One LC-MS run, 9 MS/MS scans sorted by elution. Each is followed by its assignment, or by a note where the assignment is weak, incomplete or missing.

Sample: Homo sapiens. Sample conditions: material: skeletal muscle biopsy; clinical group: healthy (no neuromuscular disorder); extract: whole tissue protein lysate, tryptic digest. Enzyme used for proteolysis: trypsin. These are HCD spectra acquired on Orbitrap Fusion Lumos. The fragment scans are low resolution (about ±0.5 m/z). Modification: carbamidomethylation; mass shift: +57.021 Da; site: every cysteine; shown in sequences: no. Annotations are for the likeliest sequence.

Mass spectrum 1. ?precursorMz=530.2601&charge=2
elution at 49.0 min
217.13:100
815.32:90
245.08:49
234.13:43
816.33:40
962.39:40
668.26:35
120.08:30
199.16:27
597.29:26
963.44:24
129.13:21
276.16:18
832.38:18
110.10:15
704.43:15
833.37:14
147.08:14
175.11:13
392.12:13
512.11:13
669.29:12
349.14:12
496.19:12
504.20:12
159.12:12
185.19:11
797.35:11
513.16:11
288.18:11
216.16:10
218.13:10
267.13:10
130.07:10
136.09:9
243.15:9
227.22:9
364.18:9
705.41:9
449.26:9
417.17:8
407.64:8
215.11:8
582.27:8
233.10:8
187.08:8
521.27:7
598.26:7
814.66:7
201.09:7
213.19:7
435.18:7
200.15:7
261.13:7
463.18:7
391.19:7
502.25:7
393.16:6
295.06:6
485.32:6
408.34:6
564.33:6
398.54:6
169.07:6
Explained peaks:
- 147.08: y1
- 234.13: y2
- 349.14: y3
- 496.19: y4
- 597.29: y5
- 668.26: y6
- 815.32: y7
- 408.34: y7²⁺
- 962.39: y8
- 245.08: b2
- 392.12: b3
- 463.18: b4
- 564.33: b5
- 129.13: y1-H2O
- 216.16: y2-H2O
- 797.35: y7-H2O
- 217.13: a2
- 364.18: a3
- 435.18: a4
- 521.27: prec-H2O²⁺
- 120.08: F immonium
- 598.26: y5 13C
- 669.29: y6 13C
- 816.33: y7 13C
- 963.44: y8 13C
Leading candidate: PFFATFDSK
ID confidence: confident
Also possible: none in contention
Cleavages seen: 8 of 8
Protein match: Calsequestrin-1 (CASQ1, P31415)
Residues whose order the peaks leave open: none

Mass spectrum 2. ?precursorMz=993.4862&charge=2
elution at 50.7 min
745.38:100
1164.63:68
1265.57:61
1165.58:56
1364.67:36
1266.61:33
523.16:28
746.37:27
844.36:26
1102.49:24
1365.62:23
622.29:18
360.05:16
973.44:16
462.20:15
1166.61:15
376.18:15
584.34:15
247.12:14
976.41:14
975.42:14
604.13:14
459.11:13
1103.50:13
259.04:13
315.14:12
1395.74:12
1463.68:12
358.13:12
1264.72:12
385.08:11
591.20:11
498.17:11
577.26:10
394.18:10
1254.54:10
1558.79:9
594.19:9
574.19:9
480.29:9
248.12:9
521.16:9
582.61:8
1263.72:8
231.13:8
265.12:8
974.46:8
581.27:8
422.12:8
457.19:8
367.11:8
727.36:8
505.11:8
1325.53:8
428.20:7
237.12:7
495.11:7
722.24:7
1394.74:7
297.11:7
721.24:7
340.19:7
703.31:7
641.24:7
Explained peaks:
- 248.12: y2
- 462.20: y4
- 591.20: y5
- 745.38: y7
- 844.36: y8
- 973.44: y9
- 1102.49: y10
- 1265.57: y11
- 1364.67: y12
- 1463.68: y13
- 265.12: b2
- 394.18: b3
- 523.16: b4
- 622.29: b5
- 721.24: b6
- 231.13: y2-NH3
- 574.19: y5-NH3
- 727.36: y7-H2O
- 247.12: b2-H2O
- 376.18: b3-H2O
- 505.11: b4-H2O
- 604.13: b5-H2O
- 703.31: b6-H2O
- 237.12: a2
- 495.11: a4
- 594.19: a5
- 746.37: y7 13C
- 974.46: y9 13C
- 1103.50: y10 13C
- 1266.61: y11 13C
- 1365.62: y12 13C
Leading candidate: YTEEVVYEEVPGETITK
ID confidence: confident
Also possible: none in contention
Cleavages seen: 12 of 16
Protein match: Nebulin (NEB, P20929)
Residues whose order the peaks leave open: Y1-T2, P11-G12, T14-I15, T16-K17

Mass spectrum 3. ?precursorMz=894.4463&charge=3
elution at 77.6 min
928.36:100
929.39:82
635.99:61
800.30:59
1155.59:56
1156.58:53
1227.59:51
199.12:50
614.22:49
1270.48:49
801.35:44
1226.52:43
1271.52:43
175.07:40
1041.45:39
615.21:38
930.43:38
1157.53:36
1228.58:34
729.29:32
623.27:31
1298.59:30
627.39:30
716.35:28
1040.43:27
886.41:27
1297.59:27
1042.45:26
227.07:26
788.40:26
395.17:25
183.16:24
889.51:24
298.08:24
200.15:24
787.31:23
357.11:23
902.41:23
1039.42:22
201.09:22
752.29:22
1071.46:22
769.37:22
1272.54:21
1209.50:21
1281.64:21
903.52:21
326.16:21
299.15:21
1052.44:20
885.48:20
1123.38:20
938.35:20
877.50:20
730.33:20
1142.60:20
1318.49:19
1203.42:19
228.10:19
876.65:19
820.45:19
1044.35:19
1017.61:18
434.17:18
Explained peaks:
- 175.07: y1
- 614.22: y4
- 729.29: y5
- 800.30: y6
- 928.36: y7
- 1041.45: y8
- 1155.59: y9
- 1226.52: y10
- 1297.59: y11
- 227.07: b2
- 1071.46: b9
- 1142.60: b10
- 635.99: b11²⁺
- 877.50: b16²⁺
- 434.17: y3-NH3
- 1209.50: y10-NH3
- 627.39: b11-H2O²⁺
- 199.12: a2
- 730.33: y5 13C
- 1042.45: y8 13C
Leading candidate: LLNN[Deamidated]GDKWEAEIAANIQADYLYR
ID confidence: likely
Also possible: LLN[Deamidated]NGDKWEAEIAANIQADYLYR - unlikely; LLNNGDKWEAEIAANIQ[Deamidated]ADYLYR - unlikely; LLNNGDKWEAEIAAN[Deamidated]IQADYLYR - unlikely
The doubt is over which residue is modified.
Protein match: NADH dehydrogenase [ubiquinone] iron-sulfur protein 8, mitochondrial (NDUFS8, O00217)

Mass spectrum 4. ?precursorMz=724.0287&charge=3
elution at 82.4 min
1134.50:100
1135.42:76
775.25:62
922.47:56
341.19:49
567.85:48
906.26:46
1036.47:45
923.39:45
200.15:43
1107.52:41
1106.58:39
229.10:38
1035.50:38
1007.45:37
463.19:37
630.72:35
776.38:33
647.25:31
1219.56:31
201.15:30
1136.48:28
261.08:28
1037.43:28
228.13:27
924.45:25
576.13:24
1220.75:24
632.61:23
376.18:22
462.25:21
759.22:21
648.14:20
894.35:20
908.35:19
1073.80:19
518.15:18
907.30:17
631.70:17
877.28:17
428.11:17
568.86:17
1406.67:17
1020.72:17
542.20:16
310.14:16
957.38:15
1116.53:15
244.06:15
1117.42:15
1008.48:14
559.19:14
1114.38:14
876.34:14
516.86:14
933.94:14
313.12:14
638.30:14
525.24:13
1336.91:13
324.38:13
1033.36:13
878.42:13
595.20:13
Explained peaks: none made
Leading candidate: unknown

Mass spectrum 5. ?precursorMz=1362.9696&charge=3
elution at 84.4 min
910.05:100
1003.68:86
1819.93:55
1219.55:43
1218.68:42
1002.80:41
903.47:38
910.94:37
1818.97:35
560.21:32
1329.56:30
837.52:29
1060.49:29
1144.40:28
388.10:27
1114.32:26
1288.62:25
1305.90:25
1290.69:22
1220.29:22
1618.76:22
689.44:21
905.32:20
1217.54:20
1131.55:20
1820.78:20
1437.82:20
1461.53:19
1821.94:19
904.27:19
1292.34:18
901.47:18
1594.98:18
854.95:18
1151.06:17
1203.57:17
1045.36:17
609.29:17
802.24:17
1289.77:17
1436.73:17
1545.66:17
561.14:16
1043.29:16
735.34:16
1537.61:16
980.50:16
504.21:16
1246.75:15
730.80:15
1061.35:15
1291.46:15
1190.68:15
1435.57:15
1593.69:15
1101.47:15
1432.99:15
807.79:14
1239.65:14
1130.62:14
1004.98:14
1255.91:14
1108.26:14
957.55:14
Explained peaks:
- 388.10: y3
- 560.21: y5
- 689.44: y6
- 802.24: y7
- 903.47: y8
- 1130.62: y10
- 1217.54: y11
- 609.29: y11²⁺
- 1288.62: y12
- 1593.69: y15
- 1818.97: y17
- 910.05: y17²⁺
- 1190.68: y21²⁺
- 1219.55: y22²⁺
- 1220.29: y33³⁺
- 1108.26: y20-H2O²⁺
- 1043.29: b9-NH3
- 1144.40: b10-NH3
- 1329.56: b12-NH3
- 1002.80: y9 or y18²⁺
- 1060.49: b9 or y19²⁺
- 1435.57: y13 or b26²⁺
- 904.27: y8 13C
- 1289.77: y12 13C
Leading candidate: QAIDDDCNQTGQMTAGFLDWPQGTFASQVTLEGDKLK selected as M+1
ID confidence: possible
Also possible: QAIDDDCNQTGQMTAGFLDWPQGTFASQ[Deamidated]VTLEGDKLK - unlikely; QAIDDDCNQTGQMTAGFLDWPQ[Deamidated]GTFASQVTLEGDKLK - unlikely
Protein match: Electron transfer flavoprotein subunit beta (ETFB, P38117)

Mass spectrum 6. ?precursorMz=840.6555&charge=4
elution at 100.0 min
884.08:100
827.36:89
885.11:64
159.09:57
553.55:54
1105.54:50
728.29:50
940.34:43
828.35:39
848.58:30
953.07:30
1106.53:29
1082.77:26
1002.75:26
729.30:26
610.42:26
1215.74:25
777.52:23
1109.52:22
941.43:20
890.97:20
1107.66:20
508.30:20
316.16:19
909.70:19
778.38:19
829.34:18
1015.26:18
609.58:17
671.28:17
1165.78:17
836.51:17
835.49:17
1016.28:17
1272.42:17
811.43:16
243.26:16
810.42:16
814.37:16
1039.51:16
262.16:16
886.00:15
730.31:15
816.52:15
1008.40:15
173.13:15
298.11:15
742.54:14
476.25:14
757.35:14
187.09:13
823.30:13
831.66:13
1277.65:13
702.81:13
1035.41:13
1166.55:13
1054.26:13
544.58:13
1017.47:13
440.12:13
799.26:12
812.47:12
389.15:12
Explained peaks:
- 262.16: y2
- 508.30: y4
- 671.28: y5
- 728.29: y6
- 827.36: y7
- 940.34: y8
- 835.49: y16²⁺
- 884.08: y17²⁺
- 316.16: b3
- 1035.41: b10
- 1277.65: b12
- 810.42: y7-NH3
- 1109.52: y10-NH3
- 298.11: b3-H2O
- 173.13: a2
- 389.15: a4
- 159.09: W immonium
- 729.30: y6 13C
- 828.35: y7 13C
- 941.43: y8 13C
Leading candidate: VTDTSSTTIELEWEPPAFNGGGEIVGYFVDK selected as M+1
ID confidence: likely
Also possible: VTDTSSTTIELEWEPPAFN[Deamidated]GGGEIVGYFVDK - unlikely
Deamidation and a 13C precursor both add about 1 Da.
Protein match: Titin (TTN, Q8WZ42)

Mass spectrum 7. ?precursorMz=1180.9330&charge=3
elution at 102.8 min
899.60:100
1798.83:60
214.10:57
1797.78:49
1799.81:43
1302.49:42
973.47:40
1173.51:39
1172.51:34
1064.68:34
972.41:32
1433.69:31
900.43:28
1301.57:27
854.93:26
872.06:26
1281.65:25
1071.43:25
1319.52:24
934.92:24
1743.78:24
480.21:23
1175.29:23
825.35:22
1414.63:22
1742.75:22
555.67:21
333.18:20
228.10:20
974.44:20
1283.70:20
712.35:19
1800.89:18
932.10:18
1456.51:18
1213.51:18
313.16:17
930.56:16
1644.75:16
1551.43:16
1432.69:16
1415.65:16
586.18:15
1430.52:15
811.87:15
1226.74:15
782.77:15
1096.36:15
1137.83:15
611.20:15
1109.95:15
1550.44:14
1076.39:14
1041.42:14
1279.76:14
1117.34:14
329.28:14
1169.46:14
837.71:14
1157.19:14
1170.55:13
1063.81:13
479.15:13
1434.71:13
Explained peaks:
- 333.18: y3
- 480.21: y4
- 611.20: y5
- 712.35: y6
- 825.35: y7
- 972.41: y8
- 1071.43: y9
- 1172.51: y10
- 1319.52: y11
- 1433.69: y12
- 1797.78: y16
- 899.60: y16²⁺
- 934.92: y17²⁺
- 1550.44: y27²⁺
- 214.10: b2
- 313.16: b3
- 1041.42: b9
- 586.18: b10²⁺
- 1301.57: b11
- 1414.63: b12
- 1742.75: b15
- 872.06: b15²⁺
- 1434.71: y12 13C
- 1743.78: b15 13C
- 1798.83: y16 13C
Leading candidate: VNVKNEEIDEMIKEAPGPINFTVFLTMFGEK selected as M+1
ID confidence: probable
Also possible: none in contention
Cleavages seen: 19 of 30
Protein match: Myosin regulatory light chain 2, ventricular/cardiac muscle isoform (MYL2, P10916)
Residues whose order the peaks leave open: V1-N2, N5-D9, K13-E14, P16-I19, G29-K31

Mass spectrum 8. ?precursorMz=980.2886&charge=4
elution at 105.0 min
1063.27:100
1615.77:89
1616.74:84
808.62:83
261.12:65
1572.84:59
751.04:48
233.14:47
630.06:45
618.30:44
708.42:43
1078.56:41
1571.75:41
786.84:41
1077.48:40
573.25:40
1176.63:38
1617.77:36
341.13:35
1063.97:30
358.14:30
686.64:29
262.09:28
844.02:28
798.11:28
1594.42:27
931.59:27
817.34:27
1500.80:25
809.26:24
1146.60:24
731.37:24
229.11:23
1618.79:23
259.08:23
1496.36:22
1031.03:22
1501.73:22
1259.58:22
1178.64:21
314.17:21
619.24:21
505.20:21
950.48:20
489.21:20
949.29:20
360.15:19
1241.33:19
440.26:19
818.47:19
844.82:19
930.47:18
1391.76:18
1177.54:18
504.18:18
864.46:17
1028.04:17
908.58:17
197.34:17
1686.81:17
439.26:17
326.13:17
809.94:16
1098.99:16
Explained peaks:
- 262.09: y2
- 504.18: y4
- 817.34: y7
- 930.47: y8
- 1077.48: y9
- 1176.63: y10
- 1615.77: y15
- 808.62: y15²⁺
- 1686.81: y16
- 844.02: y16²⁺
- 908.58: y17²⁺
- 1063.27: y29³⁺
- 261.12: b2
- 360.15: b3
- 489.21: b4
- 618.30: b5
- 731.37: b6
- 1500.80: y14-H2O
- 233.14: a2
- 619.24: b5 13C
- 1177.54: y10 13C
- 1616.74: y15 13C
Leading candidate: LFVEEIPVEIIRPPQDILEAPGADVVFLAELNKDK selected as M+1
ID confidence: likely
Also possible: LFVEEIPVEIIRPPQ[Deamidated]DILEAPGADVVFLAELNKDK - unlikely
Deamidation and a 13C precursor both add about 1 Da.
Protein match: Titin (TTN, Q8WZ42)

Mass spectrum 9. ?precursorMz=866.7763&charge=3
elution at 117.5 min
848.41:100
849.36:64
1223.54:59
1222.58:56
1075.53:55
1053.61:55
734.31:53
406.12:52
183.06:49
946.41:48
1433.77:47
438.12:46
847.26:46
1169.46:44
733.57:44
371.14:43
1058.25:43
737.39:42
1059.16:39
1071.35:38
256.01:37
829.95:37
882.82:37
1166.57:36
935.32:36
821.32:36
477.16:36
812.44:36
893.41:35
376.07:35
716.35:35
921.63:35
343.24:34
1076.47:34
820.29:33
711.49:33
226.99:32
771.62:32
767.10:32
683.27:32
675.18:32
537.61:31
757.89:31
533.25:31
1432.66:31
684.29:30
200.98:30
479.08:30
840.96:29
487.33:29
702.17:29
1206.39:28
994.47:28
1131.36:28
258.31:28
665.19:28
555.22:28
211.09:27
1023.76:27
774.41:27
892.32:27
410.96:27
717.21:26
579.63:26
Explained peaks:
- 1053.61: y12
- 771.62: y17²⁺
- 848.41: y19²⁺
- 1222.58: y28²⁺
- 406.12: b5
- 665.19: b16²⁺
- 935.32: b22²⁺
Leading candidate: GPPGPPGSAALPGSKGDTGNPGAPGTPGTK selected as M+1
ID confidence: unlikely
Also possible: none in contention